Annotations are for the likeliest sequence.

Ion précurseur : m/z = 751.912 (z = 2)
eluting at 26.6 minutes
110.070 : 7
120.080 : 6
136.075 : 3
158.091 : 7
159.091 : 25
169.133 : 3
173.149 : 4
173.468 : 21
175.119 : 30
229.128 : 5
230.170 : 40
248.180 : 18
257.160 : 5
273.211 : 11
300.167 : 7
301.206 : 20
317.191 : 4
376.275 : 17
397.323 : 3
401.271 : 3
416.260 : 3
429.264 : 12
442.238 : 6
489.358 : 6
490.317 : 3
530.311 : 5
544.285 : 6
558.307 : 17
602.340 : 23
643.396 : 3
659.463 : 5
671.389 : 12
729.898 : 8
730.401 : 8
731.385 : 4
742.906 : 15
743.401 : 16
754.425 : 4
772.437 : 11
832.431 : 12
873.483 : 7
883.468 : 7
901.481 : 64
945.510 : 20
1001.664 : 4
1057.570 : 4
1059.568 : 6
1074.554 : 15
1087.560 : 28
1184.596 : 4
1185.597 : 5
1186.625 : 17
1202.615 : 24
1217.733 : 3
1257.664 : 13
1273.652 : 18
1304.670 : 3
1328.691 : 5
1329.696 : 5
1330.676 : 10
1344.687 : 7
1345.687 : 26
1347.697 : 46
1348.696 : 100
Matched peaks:
158.091	y1-NH3
159.091	imm(W)
175.119	y1
229.128	y2-NH3
230.170	tag ion
273.211	a1
300.167	y3-NH3
301.206	b1
317.191	y3
401.271	a2
416.260	y4
429.264	b2
530.311	a3
558.307	b3
602.340	y5
643.396	a4
671.389	b4
731.385	y6
742.906	p-H2O 2+
743.401	p-NH3 2+
754.425	b5-H2O
772.437	b5
832.431	y7
873.483	a6
883.468	b6-H2O
901.481	b6
945.510	y8
1059.568	a7
1074.554	y9
1087.560	b7
1184.596	y10-H2O
1185.597	y10-NH3
1186.625	b8
1202.615	y10
1257.664	b9
1328.691	b10
1329.696	b10 isotope
Peptide: [TMT6plex]-AQELTEWVAAR
Confidence: almost certain, 99%
Molecular formula: C64[13C]4H108N17[15N]O20
Source protein: Uncharacterized protein (CTHT_0054110, G0SBM5)
Organism: Chaetomium thermophilum
Precursor neutral mass: 1501.809 Da

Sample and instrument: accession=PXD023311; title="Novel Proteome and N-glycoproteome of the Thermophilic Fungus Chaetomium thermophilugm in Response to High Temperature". Sample source (organism): Thermochaetoides thermophila. Mycelium ground in liquid nitrogen, phenol extraction, trypsin digestion, TMT-10plex labelling, high-pH reversed-phase fractionation; HILIC glycopeptide enrichment with PNGase F deglycosylation; nanoLC-MS/MS data-dependent acquisition on Orbitrap. Recorded for this sample: strain: CGMCC 3.17990; material: mycelium; medium: CCM medium; time: 3 days growth; temperature: 30, 50 and 55 °C mixed in one TMT set; fraction: 3. Proteolysis was carried out with trypsin. The peptide ions were fragmented by HCD; the mass spectrometer was Q Exactive Plus.